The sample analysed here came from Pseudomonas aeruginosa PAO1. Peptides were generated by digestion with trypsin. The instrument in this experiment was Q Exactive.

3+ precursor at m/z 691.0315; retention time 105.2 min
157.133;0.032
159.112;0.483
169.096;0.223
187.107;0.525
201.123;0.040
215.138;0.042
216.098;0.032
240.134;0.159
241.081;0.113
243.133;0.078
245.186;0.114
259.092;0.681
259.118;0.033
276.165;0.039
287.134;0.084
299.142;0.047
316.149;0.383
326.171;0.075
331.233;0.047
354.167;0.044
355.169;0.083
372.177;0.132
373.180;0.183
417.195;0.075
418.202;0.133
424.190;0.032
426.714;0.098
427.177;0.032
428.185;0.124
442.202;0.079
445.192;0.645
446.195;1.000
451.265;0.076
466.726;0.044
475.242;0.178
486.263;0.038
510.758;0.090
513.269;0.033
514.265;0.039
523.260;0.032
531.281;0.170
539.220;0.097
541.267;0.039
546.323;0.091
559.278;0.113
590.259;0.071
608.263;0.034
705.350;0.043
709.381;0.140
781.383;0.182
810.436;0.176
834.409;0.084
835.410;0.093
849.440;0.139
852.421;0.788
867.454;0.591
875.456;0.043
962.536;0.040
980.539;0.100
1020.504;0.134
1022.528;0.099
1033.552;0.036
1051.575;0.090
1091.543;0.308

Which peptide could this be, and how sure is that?
TVIHTDNAPAAIGTYSQAIK 99%

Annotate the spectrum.
201.123 b2
240.134 int(APA)
287.134 int(SQA)
331.233 y3
418.202 b8-NH3²⁺
426.714 b8²⁺
451.265 b4
466.726 b9-NH3²⁺
475.242 b9²⁺
510.758 b10²⁺
546.323 y5
709.381 y6
781.383 b7
810.436 y7
834.409 b8-H2O
849.440 y8-H2O
852.421 b8
867.454 y8
962.536 y9-H2O
980.539 y9
1020.504 b10
1051.575 y10
1091.543 b11